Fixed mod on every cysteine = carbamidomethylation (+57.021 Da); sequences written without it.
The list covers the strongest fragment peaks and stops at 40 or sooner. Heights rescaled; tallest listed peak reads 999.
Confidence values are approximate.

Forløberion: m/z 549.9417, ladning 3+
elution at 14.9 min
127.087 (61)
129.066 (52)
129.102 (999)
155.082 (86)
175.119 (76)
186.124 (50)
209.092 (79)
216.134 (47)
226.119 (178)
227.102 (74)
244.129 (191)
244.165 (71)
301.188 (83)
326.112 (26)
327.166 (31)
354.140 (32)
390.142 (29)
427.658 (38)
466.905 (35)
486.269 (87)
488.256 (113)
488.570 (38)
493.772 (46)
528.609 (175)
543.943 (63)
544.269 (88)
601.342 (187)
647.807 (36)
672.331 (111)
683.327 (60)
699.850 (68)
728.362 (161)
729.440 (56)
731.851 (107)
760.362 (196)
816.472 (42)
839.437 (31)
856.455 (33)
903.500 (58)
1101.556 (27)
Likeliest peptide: KGPAEDM[Oxidation]SSKLNQAR [very high]
Modifications: oxidation on M7; Calculated monoisotopic mass: 1646.8046 Da; Mass error: -0.8 ppm; Explained intensity: 43%; Cleavages seen: 10 of 14; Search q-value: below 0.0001; Taxon: Homo sapiens; Observed mass: 1646.803 Da
Assigned peaks: 175.119 y1 | 186.124 b2 | 226.119 internal-GPA | 488.256 y4 | 528.609 prec-64^3 | 543.943 prec-18^3 | 544.269 prec-17^3 | 601.342 y5 | 647.807 y11^2 | 683.327 y12^2 | 699.850 y13-64^2 | 728.362 y14-64^2 | 729.440 y6 | 731.851 y13^2 | 760.362 y14^2 | 816.472 y7 | 903.500 y8

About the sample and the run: Taxon: Homo sapiens. TurboID streptavidin pull-down gel bands; reduction, alkylation, in-gel trypsin digestion. The proteins had been digested by trypsin. Method used for fragmentation: HCD.